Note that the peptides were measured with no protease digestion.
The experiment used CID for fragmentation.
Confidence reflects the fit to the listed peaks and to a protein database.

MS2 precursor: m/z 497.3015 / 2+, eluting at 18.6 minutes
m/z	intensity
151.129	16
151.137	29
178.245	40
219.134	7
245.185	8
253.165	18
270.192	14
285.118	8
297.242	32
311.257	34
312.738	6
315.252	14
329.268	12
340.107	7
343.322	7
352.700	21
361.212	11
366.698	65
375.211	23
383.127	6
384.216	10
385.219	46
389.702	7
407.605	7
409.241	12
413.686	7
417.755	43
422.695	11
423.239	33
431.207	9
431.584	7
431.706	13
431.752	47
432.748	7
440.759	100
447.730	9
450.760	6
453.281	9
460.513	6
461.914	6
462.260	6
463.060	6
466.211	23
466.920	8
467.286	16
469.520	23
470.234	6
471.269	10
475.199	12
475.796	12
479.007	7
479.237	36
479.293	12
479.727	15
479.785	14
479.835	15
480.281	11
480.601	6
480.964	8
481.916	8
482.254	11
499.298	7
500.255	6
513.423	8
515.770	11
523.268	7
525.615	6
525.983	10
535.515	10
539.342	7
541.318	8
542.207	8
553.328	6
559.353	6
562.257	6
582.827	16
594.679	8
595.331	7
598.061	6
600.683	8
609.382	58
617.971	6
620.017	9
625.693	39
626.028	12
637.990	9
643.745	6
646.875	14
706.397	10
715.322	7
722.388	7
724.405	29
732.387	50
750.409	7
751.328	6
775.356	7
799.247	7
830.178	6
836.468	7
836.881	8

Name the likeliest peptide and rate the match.
IRDRAHIL
Assignment confidence: near certain, 99%

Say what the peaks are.
245.185 -> y2, 253.165 -> b2-NH3, 270.192 -> b2, 366.698 -> b6-NH3++, 375.211 -> b6++, 385.219 -> b3, 423.239 -> b7-NH3++, 431.752 -> b7++, 440.759 -> y7++, 453.281 -> y4, 541.318 -> b4, 595.331 -> b5-NH3, 609.382 -> y5, 706.397 -> y6-H2O, 724.405 -> y6, 732.387 -> b6-NH3

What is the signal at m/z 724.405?
m/z 724.405: y6, the last 6 residues (DRAHIL), charge 1+.

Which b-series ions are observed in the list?
b2, b3, b4, b6 and b7.

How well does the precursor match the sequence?
The m/z should be 497.3013 in theory, so the error is +0.5 ppm.

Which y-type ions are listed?
y2, y4, y5, y6 and y7.